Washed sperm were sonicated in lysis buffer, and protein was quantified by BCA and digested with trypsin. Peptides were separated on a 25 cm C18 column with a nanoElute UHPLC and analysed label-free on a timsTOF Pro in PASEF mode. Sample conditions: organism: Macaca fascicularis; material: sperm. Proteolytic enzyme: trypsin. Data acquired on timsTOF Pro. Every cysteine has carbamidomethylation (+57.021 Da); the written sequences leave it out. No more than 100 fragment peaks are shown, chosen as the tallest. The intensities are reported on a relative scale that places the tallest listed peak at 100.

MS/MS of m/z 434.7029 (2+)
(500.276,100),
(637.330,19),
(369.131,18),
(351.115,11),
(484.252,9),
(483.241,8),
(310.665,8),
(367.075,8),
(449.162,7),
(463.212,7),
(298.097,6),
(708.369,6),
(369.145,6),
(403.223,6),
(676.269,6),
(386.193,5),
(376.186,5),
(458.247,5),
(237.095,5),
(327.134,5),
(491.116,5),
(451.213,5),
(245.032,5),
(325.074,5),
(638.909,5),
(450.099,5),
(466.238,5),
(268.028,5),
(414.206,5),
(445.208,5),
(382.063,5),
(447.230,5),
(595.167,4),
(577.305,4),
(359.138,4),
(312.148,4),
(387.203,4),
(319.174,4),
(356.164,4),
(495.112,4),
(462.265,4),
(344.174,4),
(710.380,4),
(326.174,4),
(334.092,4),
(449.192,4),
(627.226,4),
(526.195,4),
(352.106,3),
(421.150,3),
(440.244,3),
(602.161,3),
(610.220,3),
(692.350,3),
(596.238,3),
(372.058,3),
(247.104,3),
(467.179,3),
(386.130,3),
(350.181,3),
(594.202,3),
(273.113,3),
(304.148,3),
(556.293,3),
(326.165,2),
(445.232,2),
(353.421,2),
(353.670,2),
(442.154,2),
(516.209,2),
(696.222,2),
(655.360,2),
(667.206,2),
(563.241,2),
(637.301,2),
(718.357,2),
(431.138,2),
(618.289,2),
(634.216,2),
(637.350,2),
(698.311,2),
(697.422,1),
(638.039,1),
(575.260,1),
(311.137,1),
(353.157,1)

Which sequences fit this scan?
CAHPLDR
Assignment confidence: good
Next best: none

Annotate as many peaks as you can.
500.276: y4, 369.131: b3, 351.115: b3-H2O, 483.241: y4-NH3, 310.665: y5-NH3(2+), 708.369: y6, 403.223: y3, 676.269: b6-H2O, 386.193: y3-NH3, 319.174: y5(2+), 273.113: y2-NH3, 326.165: internal-PLD, 637.350: y5

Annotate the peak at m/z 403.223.
The annotation at m/z 403.223 is y3, which stands for the last 3 residues (LDR), charge 1+.

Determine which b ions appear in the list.
b3.